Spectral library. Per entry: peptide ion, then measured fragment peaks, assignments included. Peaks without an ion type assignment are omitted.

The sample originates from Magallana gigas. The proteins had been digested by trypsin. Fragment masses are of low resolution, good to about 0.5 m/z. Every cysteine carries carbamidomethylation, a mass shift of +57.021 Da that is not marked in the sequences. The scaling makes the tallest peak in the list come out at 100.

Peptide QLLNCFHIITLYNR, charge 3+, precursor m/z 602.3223
#1 452.28/43 = y3
#2 515.46/20 = y8^2+
#3 522.10/41 = y12^3+
#4 565.34/31 = y4
#5 589.06/30 = y9^2+
#6 596.40/49 = prec-H2O^3+
#7 666.42/84 = y5
#8 667.44/27 = y5 M+1
#9 668.97/59 = y10^2+
#10 725.83/56 = y11^2+
#11 758.44/12 = b6-H2O
#12 779.46/74 = y6
#13 780.51/35 = y6 M+1
#14 782.65/100 = y12^2+
#15 892.56/20 = y7
#16 893.61/8 = y7 M+1
Chance of being right: 0.99

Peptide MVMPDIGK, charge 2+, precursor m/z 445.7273
#1 203.09/31 = a2
#2 204.17/5 = y2
#3 231.10/43 = b2
#4 317.29/7 = y3
#5 330.78/4 = y6^2+
#6 362.26/18 = b3
#7 529.25/27 = y5
#8 574.28/2 = b5
#9 660.31/100 = y6
#10 661.28/36 = y6 M+1
#11 759.45/17 = y7
#12 760.49/9 = y7 M+1
Chance of being right: 0.98

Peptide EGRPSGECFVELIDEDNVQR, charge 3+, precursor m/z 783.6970
#1 624.97/35 = b11^2+
#2 631.30/29 = y5
#3 681.27/69 = b12^2+
#4 738.05/100 = b13^2+
#5 760.45/32 = y6
#6 795.46/29 = b14^2+
#7 875.32/56 = y7
#8 876.26/24 = y7 M+1
#9 912.10/22 = y15^2+
#10 974.60/35 = b17^2+
#11 988.52/33 = y8
#12 989.55/20 = y8 M+1
Chance of being right: 0.99